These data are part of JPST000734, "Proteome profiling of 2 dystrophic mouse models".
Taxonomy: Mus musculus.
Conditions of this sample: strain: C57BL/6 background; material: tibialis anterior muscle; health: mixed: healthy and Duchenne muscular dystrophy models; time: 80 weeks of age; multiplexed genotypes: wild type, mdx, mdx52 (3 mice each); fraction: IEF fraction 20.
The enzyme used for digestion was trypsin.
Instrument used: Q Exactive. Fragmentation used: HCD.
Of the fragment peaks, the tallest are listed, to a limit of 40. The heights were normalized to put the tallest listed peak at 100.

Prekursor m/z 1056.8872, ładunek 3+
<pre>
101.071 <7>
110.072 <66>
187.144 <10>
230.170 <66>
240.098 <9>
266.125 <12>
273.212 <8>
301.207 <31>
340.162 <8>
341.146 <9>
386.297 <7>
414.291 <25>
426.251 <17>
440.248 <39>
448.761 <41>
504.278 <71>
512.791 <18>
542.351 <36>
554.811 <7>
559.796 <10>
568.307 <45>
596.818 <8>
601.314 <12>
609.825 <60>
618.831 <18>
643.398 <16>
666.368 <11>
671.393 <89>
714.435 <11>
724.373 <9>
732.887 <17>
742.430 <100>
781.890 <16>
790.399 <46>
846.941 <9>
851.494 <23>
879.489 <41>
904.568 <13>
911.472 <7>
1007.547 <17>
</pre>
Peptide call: [TMT6plex]-ALQEAHQQTLDDLQAEEDK[TMT6plex]VNTLT - 99%
Molecular formula: C129[13C]8H224N34[15N]2O49; Monoisotopic mass: 3167.6352 Da; Precursor error: +1.4 ppm; Matched intensity: 86%; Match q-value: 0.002; Peptide ends: one end was not made by the enzyme
Peak annotations:
904.57 y6
301.21 b1
414.29 b2
542.35 b3
671.39 b4
742.43 b5
879.49 b6
440.25 b6^2
1007.55 b7
504.28 b7^2
568.31 b8^2
618.83 b9^2
732.89 b11^2
790.40 b12^2
846.94 b13^2
559.80 b8-NH3^2
609.83 b9-H2O^2
666.37 b10-H2O^2
724.37 b11-NH3^2
781.89 b12-NH3^2
273.21 a1
386.30 a2
643.40 a4
714.44 a5
851.49 a6
266.13 int HQ
101.07 imm Q
110.07 imm H
230.17 cleaved tag